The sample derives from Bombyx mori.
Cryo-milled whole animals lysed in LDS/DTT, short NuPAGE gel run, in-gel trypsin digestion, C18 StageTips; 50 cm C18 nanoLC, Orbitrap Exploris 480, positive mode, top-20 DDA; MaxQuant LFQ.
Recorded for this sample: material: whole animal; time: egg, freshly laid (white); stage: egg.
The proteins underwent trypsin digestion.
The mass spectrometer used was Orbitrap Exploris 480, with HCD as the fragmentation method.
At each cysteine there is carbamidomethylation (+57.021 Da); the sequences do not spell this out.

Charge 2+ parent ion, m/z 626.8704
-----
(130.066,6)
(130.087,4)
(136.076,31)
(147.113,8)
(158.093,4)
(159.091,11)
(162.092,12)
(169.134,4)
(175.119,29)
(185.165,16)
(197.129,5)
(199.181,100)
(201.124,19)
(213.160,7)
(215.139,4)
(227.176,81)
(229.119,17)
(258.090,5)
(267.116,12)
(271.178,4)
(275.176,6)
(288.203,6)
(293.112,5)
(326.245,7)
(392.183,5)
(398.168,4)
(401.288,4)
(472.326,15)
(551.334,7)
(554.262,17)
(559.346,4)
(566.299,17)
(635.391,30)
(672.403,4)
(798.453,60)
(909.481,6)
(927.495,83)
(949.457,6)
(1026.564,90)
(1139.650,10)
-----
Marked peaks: 136.076 Imm-Y; 158.093 y1-NH3+; 175.119 y1+; 185.165 LV-CO internal; 199.181 a2+; 201.124 VE-CO internal; 213.160 LV internal; 227.176 b2+; 229.119 VE internal; 271.178 y2-NH3+; 288.203 y2+; 293.112 EY internal; 326.245 b3+; 392.183 VEY internal; 401.288 y3+; 472.326 y4+; 635.391 y5+; 798.453 y6+; 909.481 y7-H2O+; 927.495 y7+; 1026.564 y8+; 1139.650 y9+
Proposed peptides:
1) LLVEYYALLR (99%)
Elemental formula: C61H97N13O15 | Mass error: +2.8 ppm | Bond coverage: 9 of 9 | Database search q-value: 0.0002 | Protein's organism: Bombyx mori | Precursor neutral mass: 1251.726 Da | Order taken from the database: none